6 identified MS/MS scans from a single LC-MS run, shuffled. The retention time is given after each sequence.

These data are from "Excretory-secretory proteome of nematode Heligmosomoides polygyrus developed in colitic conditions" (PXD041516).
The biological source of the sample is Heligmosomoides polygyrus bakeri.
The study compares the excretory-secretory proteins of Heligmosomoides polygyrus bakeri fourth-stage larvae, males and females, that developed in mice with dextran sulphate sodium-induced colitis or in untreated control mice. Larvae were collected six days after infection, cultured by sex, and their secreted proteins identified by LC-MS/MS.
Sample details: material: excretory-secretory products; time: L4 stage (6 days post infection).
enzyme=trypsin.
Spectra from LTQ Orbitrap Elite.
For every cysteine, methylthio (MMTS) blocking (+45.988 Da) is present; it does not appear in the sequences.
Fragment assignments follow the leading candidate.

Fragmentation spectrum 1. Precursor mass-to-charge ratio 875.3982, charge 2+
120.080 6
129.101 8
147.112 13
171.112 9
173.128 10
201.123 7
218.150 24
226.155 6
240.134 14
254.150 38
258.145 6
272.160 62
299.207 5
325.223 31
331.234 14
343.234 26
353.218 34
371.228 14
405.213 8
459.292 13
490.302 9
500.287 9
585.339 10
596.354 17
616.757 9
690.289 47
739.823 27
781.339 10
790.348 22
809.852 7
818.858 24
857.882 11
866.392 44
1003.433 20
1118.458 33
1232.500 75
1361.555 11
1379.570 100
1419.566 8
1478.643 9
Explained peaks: y1 (147.112), y2 (218.150), y3 (331.234), y4 (459.292), y5 (596.354), y8 (1003.433), y9 (1118.458), y10 (1232.500), y10++ (616.757), y11 (1379.570), y11++ (690.289), y12 (1478.643), y12++ (739.823), y13++ (790.348), y14++ (818.858), b2 (171.112), b3 (272.160), b4 (371.228), b12 (1419.566), y1-H2O (129.101), y2-NH3 (201.123), y11-H2O (1361.555), y13-H2O++ (781.339), y14-H2O++ (809.852), b3-H2O (254.150), b4-H2O (353.218), b5-H2O (500.287), a4 (343.234), precursor-H2O++ (866.392), int(GTV-H2O) (240.134), int(GTV) (258.145), int(GTVF) (405.213), imm F (120.080)
Possible sequences:
- LGTVFNDECQ(+0.98)HQLAK (95%)
RT (min): 90.4

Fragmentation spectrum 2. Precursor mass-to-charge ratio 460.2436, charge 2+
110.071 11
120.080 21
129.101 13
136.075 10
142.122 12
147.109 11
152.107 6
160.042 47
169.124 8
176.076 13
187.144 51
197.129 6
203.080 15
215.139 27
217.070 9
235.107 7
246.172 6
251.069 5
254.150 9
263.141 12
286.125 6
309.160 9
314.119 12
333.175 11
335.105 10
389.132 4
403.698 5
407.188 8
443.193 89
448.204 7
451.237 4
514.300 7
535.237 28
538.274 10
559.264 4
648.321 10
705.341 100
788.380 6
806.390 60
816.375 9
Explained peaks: y3 (333.175), y4 (448.204), y5 (535.237), y6 (648.321), y7 (705.341), y8 (806.390), y8++ (403.698), b2 (215.139), y1-H2O (129.101), y8-H2O (788.380), b2-H2O (197.129), b3-H2O (254.150), a2 (187.144), precursor-H2O++ (451.237), int(SDAD) (389.132)
Possible sequences:
- LTGLSDADK (90%)
RT (min): 96.7

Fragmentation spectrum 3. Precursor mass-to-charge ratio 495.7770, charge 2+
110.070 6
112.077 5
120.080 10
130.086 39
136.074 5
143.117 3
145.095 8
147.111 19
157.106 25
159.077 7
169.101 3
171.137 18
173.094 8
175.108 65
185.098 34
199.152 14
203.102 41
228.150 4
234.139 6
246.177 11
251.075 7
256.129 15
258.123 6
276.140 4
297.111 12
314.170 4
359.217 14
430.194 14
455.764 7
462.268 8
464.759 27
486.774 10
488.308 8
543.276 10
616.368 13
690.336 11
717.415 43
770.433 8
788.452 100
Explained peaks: y1 (147.111), y4 (488.308), y5 (616.368), y6 (717.415), y7 (788.452), b2 (203.102), y1-NH3 (130.086), b3-H2O (256.129), a2 (175.108), precursor-H2O++ (486.774), int(TA) (173.094), int(ATQE) (430.194)
Possible sequences:
- TTATQEIVK (99%)
RT (min): 38.2

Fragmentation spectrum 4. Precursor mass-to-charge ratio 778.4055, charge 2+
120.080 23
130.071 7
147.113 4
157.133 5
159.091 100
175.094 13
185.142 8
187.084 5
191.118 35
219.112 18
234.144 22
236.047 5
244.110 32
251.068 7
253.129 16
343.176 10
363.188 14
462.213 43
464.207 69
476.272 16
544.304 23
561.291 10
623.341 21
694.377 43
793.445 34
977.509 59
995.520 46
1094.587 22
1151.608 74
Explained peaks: y1 (147.113), y2 (234.144), y3 (363.188), y4 (476.272), y5 (623.341), y6 (694.377), y7 (793.445), y8 (995.520), y9 (1094.587), y10 (1151.608), b2 (219.112), b4 (462.213), y8-H2O (977.509), a2 (191.118), int(WG) (244.110), int(WGV) (343.176), imm F (120.080), imm W (159.091)
Possible sequences:
- AFWGVW(+15.99)VAFLESK (90%)
RT (min): 167.0

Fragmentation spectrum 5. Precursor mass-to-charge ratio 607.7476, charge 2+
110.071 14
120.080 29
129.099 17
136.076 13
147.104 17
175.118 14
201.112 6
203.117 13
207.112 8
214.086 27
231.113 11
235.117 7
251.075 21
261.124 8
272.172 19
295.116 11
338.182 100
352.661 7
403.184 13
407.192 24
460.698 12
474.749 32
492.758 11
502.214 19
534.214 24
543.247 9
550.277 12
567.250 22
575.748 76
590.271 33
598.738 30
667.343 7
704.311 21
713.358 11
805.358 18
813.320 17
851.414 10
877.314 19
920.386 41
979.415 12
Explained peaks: y1 (175.118), y2 (338.182), y4 (567.250), y5 (704.311), y5++ (352.661), y6 (805.358), y6++ (403.184), y7 (920.386), y7++ (460.698), y8++ (534.214), b2 (295.116), b7 (877.314), y8-CH4SO++ (502.214), b2-CH4SO (231.113), b7-CH4SO (813.320), precursor-CH4SO++ (575.748), precursor-H2O++ (598.738), imm H (110.071), imm F (120.080), imm Y (136.076)
Possible sequences:
- FM(+15.99)DTHNDYR (99%)
RT (min): 44.0

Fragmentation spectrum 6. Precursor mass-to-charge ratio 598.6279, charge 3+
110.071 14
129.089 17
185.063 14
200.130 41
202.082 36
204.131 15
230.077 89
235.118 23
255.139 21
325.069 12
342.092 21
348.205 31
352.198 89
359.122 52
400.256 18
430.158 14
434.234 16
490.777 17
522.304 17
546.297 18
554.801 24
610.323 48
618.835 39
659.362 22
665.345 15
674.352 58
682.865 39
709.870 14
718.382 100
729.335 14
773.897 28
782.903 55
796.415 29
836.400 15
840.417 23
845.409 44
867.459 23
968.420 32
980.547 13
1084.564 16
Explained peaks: y3 (352.198), y5 (522.304), y6 (659.362), y7 (796.415), y8 (867.459), y8++ (434.234), y9 (980.547), y9++ (490.777), y10++ (554.801), y11++ (618.835), y12++ (682.865), y13++ (718.382), y14++ (782.903), y15++ (840.417), b2 (230.077), b3 (359.122), b4 (430.158), y10-NH3++ (546.297), y11-NH3++ (610.323), y12-NH3++ (674.352), y13-NH3++ (709.870), y14-H2O++ (773.897), b3-NH3 (342.092), a2 (202.082), int(PH) (235.118), int(LPH) (348.205), imm H (110.071)
Possible sequences:
- NDEAQQQLAHHGLPHV (99%)
RT (min): 66.2